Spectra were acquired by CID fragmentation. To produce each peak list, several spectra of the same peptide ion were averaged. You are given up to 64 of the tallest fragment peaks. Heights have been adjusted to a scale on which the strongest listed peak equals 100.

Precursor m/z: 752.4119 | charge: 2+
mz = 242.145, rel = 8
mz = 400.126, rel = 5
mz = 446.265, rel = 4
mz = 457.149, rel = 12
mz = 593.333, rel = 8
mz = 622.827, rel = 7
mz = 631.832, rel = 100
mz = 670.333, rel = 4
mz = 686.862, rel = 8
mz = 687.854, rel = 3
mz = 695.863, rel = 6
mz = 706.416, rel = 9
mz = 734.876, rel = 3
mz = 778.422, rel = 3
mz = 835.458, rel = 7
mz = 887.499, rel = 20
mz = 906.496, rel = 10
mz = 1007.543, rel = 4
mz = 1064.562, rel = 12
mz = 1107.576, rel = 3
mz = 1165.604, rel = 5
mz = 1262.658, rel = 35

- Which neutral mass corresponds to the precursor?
  1502.809 Da, which is the difference m/z − 1.00728 multiplied by 2.

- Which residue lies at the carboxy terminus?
  R = arginine.

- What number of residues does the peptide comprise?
  Number of residues: 14.

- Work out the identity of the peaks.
  446.265 y4, 593.333 y5 +F, 706.416 y6 +L, 835.458 y7 +E, 906.496 y8 +A, 1007.543 y9 +T, 1064.562 y10 +G, 1165.604 y11 +T, 1262.658 y12 +P, 631.832 y12 2+, 695.863 y13 2+ +Q, 242.145 b2 +IQ, 622.827 y12-H2O 2+, 686.862 y13-H2O 2+

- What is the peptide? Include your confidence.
  * IQPTGTAELFSALR, probability 0.99

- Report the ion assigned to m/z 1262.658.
  m/z 1262.658 is y12: the last 12 residues (PTGTAELFSALR), charge 1+.

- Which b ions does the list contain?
  b2.

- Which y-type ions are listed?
  y4, y5, y6, y7, y8, y9, y10, y11, y12 and y13.